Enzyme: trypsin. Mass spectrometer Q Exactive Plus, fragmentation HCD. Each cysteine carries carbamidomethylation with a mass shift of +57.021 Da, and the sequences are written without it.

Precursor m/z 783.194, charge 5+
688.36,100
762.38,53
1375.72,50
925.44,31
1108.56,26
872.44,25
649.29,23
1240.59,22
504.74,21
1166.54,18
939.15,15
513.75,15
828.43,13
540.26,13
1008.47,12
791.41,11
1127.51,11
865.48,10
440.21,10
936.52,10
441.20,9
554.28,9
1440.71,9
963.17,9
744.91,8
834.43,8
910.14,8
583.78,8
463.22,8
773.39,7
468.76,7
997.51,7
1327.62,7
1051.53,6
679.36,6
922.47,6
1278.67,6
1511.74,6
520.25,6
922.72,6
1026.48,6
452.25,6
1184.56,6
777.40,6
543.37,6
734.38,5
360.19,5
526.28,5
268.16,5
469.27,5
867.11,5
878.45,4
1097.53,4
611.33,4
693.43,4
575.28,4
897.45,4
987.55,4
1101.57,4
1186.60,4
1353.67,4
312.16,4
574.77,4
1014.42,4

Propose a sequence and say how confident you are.
AHPDVELYTASIDQGLNEHGYIIPGLGDAGDKIFGTK
Conf.: very strong, 99%
Also possible: none

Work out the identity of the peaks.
[(268.16, "IPG internal"), (312.16, "PDV internal"), (440.21, "PGLGD internal"), (441.20, "PDVE internal"), (452.25, "y4"), (463.22, "b8^2"), (468.76, "y9^2"), (504.74, "b9-H2O^2"), (513.75, "b9^2"), (520.25, "b5"), (526.28, "y10^2"), (540.26, "b10-H2O^2"), (554.28, "PDVEL internal"), (583.78, "b11-H2O^2"), (611.33, "y12^2"), (649.29, "b6"), (679.36, "y14-H2O^2"), (688.36, "y14^2"), (693.43, "y6"), (734.38, "a7"), (744.91, "y15^2"), (762.38, "b7"), (791.41, "y23^3"), (865.48, "y8"), (872.44, "y25^3"), (910.14, "y26^3"), (925.44, "b8"), (936.52, "y9"), (939.15, "y27^3"), (1008.47, "b9-H2O"), (1026.48, "b9"), (1051.53, "y10"), (1097.53, "b10"), (1101.57, "y21^2"), (1108.56, "y11"), (1166.54, "b11-H2O"), (1184.56, "b11"), (1186.60, "y23^2"), (1278.67, "y13"), (1375.72, "y14")]